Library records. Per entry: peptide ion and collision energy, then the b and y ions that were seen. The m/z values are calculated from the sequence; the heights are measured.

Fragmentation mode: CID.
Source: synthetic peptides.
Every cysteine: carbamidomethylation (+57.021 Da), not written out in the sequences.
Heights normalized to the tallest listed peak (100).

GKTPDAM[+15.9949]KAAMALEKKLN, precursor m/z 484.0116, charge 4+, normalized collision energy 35
(168.12 : 6) y4^3
(186.12 : 100) b2
(192.62 : 1) b4^2
(211.13 : 1) y5^3
(246.14 : 4) y2
(250.13 : 3) b5^2
(251.67 : 11) y4^2
(272.50 : 1) y7^3
(282.48 : 1) b8^3
(285.65 : 2) b6^2
(287.17 : 27) b3
(306.16 : 1) b9^3
(316.18 : 7) y8^3
(316.19 : 7) y5^2
(359.17 : 7) b7^2
(363.54 : 4) y10^3
(372.73 : 21) y6^2
(373.52 : 8) b11^3
(384.22 : 6) b4
(406.24 : 14) y11^3
(408.25 : 25) y7^2
(423.21 : 15) b8^2
(455.25 : 14) y12^3
(494.25 : 8) b10^2
(499.25 : 71) b5
(502.33 : 40) y4
(509.29 : 24) y9^2
(517.27 : 35) y14^3
(520.60 : 5) b15^3
(544.81 : 95) y10^2
(559.77 : 10) b11^2
(563.30 : 67) b16^3
(570.29 : 29) b6
(595.29 : 72) b12^2
(601.00 : 30) b17^3
(608.86 : 68) y11^2
(626.01 : 9) y17^3
(631.38 : 50) y5
(651.83 : 17) b13^2
(682.38 : 9) y12^2
(716.35 : 8) b14^2
(717.32 : 22) b7
(717.89 : 22) y13^2
(744.46 : 24) y6
(775.41 : 15) y14^2
(780.40 : 4) b15^2
(815.50 : 13) y7
(823.93 : 11) y15^2
(844.45 : 1) b16^2
(845.42 : 2) b8
(874.46 : 1) y16^2
(916.46 : 1) b9
(946.54 : 2) y8
(987.49 : 1) b10
(1017.58 : 1) y9
(1088.61 : 1) y10
(1118.53 : 1) b11
(1189.57 : 1) b12

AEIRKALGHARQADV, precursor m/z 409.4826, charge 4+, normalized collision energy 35
(118.09 : 1) y1
(200.13 : 1) b5^3
(201.09 : 2) b2
(233.11 : 1) y2
(235.64 : 1) b4^2
(266.14 : 1) y7^3
(280.51 : 1) b8^3
(285.15 : 1) y8^3
(294.66 : 1) y5^2
(304.15 : 1) y3
(314.17 : 1) b3
(326.19 : 3) b9^3
(330.18 : 1) y6^2
(335.21 : 1) b6^2
(346.52 : 1) y10^3
(349.87 : 1) b10^3
(389.22 : 1) y11^3
(391.75 : 2) b7^2
(401.91 : 1) b11^3
(420.26 : 1) b8^2
(427.22 : 1) y8^2
(432.21 : 2) y4
(441.25 : 1) y12^3
(444.59 : 1) b12^3
(468.27 : 7) b13^3
(470.27 : 1) b4
(478.95 : 23) y13^3
(483.76 : 1) y9^2
(488.79 : 3) b9^2
(506.61 : 100) b14^3
(519.28 : 7) y10^2
(521.96 : 7) y14^3
(524.31 : 1) b10^2
(583.33 : 1) y11^2
(588.31 : 1) y5
(598.37 : 1) b5
(602.36 : 1) b11^2
(659.35 : 2) y6
(661.38 : 5) y12^2
(666.39 : 1) b12^2
(669.40 : 1) b6
(701.90 : 1) b13^2
(717.92 : 1) y13^2
(782.44 : 1) y14^2
(782.49 : 1) b7
(796.41 : 1) y7
(839.51 : 1) b8
(853.43 : 1) y8

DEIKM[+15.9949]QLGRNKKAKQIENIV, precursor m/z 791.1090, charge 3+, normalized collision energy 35
(231.17 : 3) y2
(245.08 : 11) b2
(317.15 : 2) b5^2
(345.21 : 5) y3
(358.16 : 7) b3
(381.18 : 1) b6^2
(466.23 : 2) b8^2
(474.26 : 7) y4
(486.26 : 4) b4
(544.28 : 9) b9^2
(587.34 : 9) y5
(601.30 : 9) b10^2
(633.29 : 56) b5
(665.35 : 57) b11^2
(729.40 : 53) b12^2
(749.45 : 19) y13^2
(761.35 : 19) b6
(805.99 : 5) y14^2
(828.96 : 26) b14^2
(843.49 : 15) y7
(870.02 : 10) y15^2
(874.43 : 5) b7
(892.99 : 24) b15^2
(914.53 : 26) y8
(931.46 : 25) b8
(943.54 : 14) y16^2
(949.54 : 63) b16^2
(1007.58 : 19) y17^2
(1014.06 : 100) b17^2
(1042.63 : 23) y9
(1064.13 : 12) y18^2
(1071.08 : 62) b18^2
(1087.56 : 4) b9
(1127.62 : 23) b19^2
(1128.65 : 11) y19^2
(1170.72 : 3) y10
(1201.60 : 1) b10
(1284.76 : 2) y11
(1329.69 : 1) b11
(1440.86 : 1) y12
(1457.79 : 1) b12
(1497.89 : 1) y13
(1656.92 : 1) b14

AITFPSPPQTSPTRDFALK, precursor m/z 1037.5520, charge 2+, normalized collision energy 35
(331.23 : 3) y3
(433.24 : 3) b4
(478.30 : 18) y4
(530.30 : 3) b5
(568.31 : 1) y10^2
(593.33 : 4) y5
(617.33 : 5) b6
(632.34 : 1) y11^2
(680.86 : 4) y12^2
(729.39 : 77) y13^2
(741.39 : 1) b14^2
(749.43 : 6) y6
(772.91 : 8) y14^2
(798.90 : 3) b15^2
(811.43 : 3) b8
(821.43 : 81) y15^2
(850.48 : 2) y7
(872.44 : 11) b16^2
(894.97 : 60) y16^2
(907.96 : 15) b17^2
(939.49 : 4) b9
(945.49 : 55) y17^2
(947.53 : 27) y8
(964.50 : 16) b18^2
(1002.03 : 13) y18^2
(1040.54 : 1) b10
(1127.57 : 5) b11
(1135.61 : 13) y10
(1224.63 : 1) b12
(1263.67 : 5) y11
(1325.67 : 3) b13
(1360.72 : 20) y12
(1457.77 : 80) y13
(1481.77 : 6) b14
(1544.81 : 18) y14
(1596.80 : 41) b15
(1641.86 : 100) y15
(1743.87 : 13) b16
(1788.93 : 3) y16
(1814.91 : 19) b17
(1889.98 : 2) y17
(1927.99 : 4) b18

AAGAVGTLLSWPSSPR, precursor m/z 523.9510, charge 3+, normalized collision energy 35
(175.12 : 2) y1
(180.11 : 1) y3^2
(200.10 : 6) b3
(271.14 : 14) b4
(272.15 : 18) y5^2
(272.17 : 18) y2
(359.20 : 4) y3
(365.19 : 25) y6^2
(370.21 : 35) b5
(408.70 : 10) y7^2
(427.23 : 18) b6
(446.24 : 22) y4
(465.25 : 13) y8^2
(528.28 : 2) b7
(543.29 : 100) y5
(572.31 : 15) y10^2
(600.82 : 79) y11^2
(641.36 : 28) b8
(650.36 : 48) y12^2
(685.88 : 4) y13^2
(714.39 : 86) y14^2
(729.37 : 10) y6
(749.90 : 5) y15^2
(754.45 : 21) b9
(816.40 : 9) y7
(841.48 : 20) b10
(929.48 : 3) y8
(1027.56 : 7) b11
(1042.57 : 1) y9
(1124.61 : 1) b12
(1143.62 : 1) y10

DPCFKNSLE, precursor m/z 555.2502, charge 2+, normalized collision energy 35
(213.09 : 4) b2
(261.14 : 11) y2
(348.18 : 2) y3
(369.20 : 1) y6^2
(373.12 : 24) b3
(425.18 : 8) b7^2
(449.21 : 57) y7^2
(462.22 : 6) y4
(481.72 : 70) b8^2
(497.74 : 45) y8^2
(520.19 : 24) b4
(590.31 : 42) y5
(648.28 : 8) b5
(737.38 : 44) y6
(762.32 : 7) b6
(849.36 : 30) b7
(897.41 : 24) y7
(962.44 : 100) b8
(994.47 : 1) y8

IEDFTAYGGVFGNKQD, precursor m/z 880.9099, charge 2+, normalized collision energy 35
(262.10 : 5) y2
(358.16 : 9) b3
(390.20 : 11) y3
(461.22 : 1) y9^2
(504.24 : 8) y4
(505.23 : 6) b4
(561.26 : 50) y5
(578.28 : 4) y11^2
(606.28 : 8) b5
(628.80 : 4) y12^2
(677.31 : 24) b6
(702.33 : 8) y13^2
(708.33 : 99) y6
(750.36 : 9) b14^2
(759.85 : 12) y14^2
(807.40 : 12) y7
(814.39 : 91) b15^2
(824.37 : 10) y15^2
(840.38 : 34) b7
(864.42 : 31) y8
(897.40 : 7) b8
(921.44 : 100) y9
(954.42 : 9) b9
(1053.49 : 56) b10
(1084.51 : 82) y10
(1155.54 : 45) y11
(1200.56 : 39) b11
(1256.59 : 30) y12
(1257.58 : 19) b12
(1371.62 : 17) b13
(1403.66 : 10) y13
(1499.72 : 29) b14
(1518.69 : 10) y14
(1647.73 : 1) y15

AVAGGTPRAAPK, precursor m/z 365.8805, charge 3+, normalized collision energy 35
(147.11 : 1) y1
(171.11 : 12) b2
(242.15 : 1) b3
(244.17 : 1) y2
(299.17 : 1) b4
(315.20 : 1) y3
(320.20 : 1) y6^2
(370.72 : 1) y7^2
(391.22 : 1) b9^2
(399.24 : 2) y8^2
(426.74 : 1) b10^2
(427.75 : 8) y9^2
(457.24 : 1) b6
(463.26 : 100) y10^2
(512.80 : 1) y11^2
(542.34 : 1) y5
(639.39 : 1) y6
(740.44 : 1) y7
(797.46 : 1) y8

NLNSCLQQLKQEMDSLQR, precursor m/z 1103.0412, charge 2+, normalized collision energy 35
(342.18 : 2) b3
(416.26 : 5) y3
(429.21 : 6) b4
(503.29 : 100) y4
(589.24 : 3) b5
(600.31 : 3) b10^2
(618.32 : 18) y5
(624.32 : 1) y10^2
(664.34 : 1) b11^2
(688.35 : 2) y11^2
(702.32 : 5) b6
(749.36 : 36) y6
(752.38 : 2) y12^2
(794.38 : 1) b13^2
(808.92 : 7) y13^2
(830.38 : 8) b7
(878.40 : 56) y7
(888.94 : 20) y14^2
(895.41 : 1) b15^2
(932.46 : 20) y15^2
(951.96 : 1) b16^2
(958.44 : 11) b8
(989.48 : 93) y16^2
(1006.46 : 89) y8
(1015.99 : 1) b17^2
(1046.02 : 20) y17^2
(1071.53 : 34) b9
(1134.56 : 88) y9
(1199.62 : 7) b10
(1247.64 : 60) y10
(1327.68 : 18) b11
(1375.70 : 45) y11
(1456.72 : 18) b12
(1503.76 : 30) y12
(1587.76 : 8) b13
(1616.84 : 16) y13
(1702.79 : 62) b14
(1776.87 : 6) y14
(1789.82 : 1) b15
(1863.91 : 5) y15
(1902.90 : 2) b16
(1977.95 : 2) y16

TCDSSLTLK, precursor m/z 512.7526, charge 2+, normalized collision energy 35
(147.11 : 2) y1
(260.20 : 8) y2
(262.09 : 5) b2
(281.18 : 1) y5^2
(361.24 : 26) y3
(377.11 : 7) b3
(382.21 : 1) y7^2
(462.23 : 25) y8^2
(464.14 : 12) b4
(474.33 : 12) y4
(551.18 : 2) b5
(561.36 : 33) y5
(648.39 : 75) y6
(664.26 : 5) b6
(763.42 : 100) y7
(765.31 : 4) b7
(878.39 : 6) b8
(923.45 : 12) y8

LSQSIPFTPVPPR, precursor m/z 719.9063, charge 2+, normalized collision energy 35
(272.17 : 1) y2
(329.18 : 1) b3
(369.22 : 7) y3
(407.23 : 1) y7^2
(416.21 : 2) b4
(455.76 : 1) y8^2
(468.29 : 1) y4
(512.30 : 5) y9^2
(529.30 : 19) b5
(565.35 : 3) y5
(619.85 : 3) y11^2
(626.35 : 1) b6
(663.36 : 1) y12^2
(666.39 : 2) y6
(773.42 : 1) b7
(813.46 : 1) y7
(874.47 : 1) b8
(910.51 : 100) y8
(971.52 : 1) b9
(1023.60 : 2) y9
(1070.59 : 6) b10
(1110.63 : 2) y10
(1167.64 : 1) b11
(1238.69 : 1) y11
(1264.69 : 1) b12

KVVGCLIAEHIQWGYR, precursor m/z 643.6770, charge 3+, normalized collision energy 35
(198.11 : 1) y3^2
(228.17 : 1) b2
(327.24 : 2) b3
(329.19 : 1) b6^2
(338.18 : 1) y2
(355.17 : 1) y5^2
(384.26 : 1) b4
(395.20 : 4) y3
(411.72 : 1) y6^2
(480.25 : 10) y7^2
(485.77 : 1) b9^2
(544.29 : 3) b5
(544.77 : 3) y8^2
(554.30 : 15) b10^2
(580.29 : 7) y9^2
(581.28 : 13) y4
(610.84 : 11) b11^2
(657.38 : 2) b6
(674.87 : 7) b12^2
(693.37 : 6) y11^2
(709.34 : 23) y5
(767.91 : 3) b13^2
(770.46 : 3) b7
(773.39 : 5) y12^2
(796.42 : 3) b14^2
(801.90 : 34) y13^2
(822.43 : 14) y6
(841.50 : 3) b8
(851.43 : 100) y14^2
(877.96 : 1) b15^2
(900.96 : 56) y15^2
(959.48 : 6) y7
(970.54 : 8) b9
(1088.53 : 3) y8
(1107.60 : 1) b10
(1159.56 : 7) y9
(1220.68 : 1) b11
(1272.65 : 1) y10
(1348.74 : 1) b12
(1385.73 : 1) y11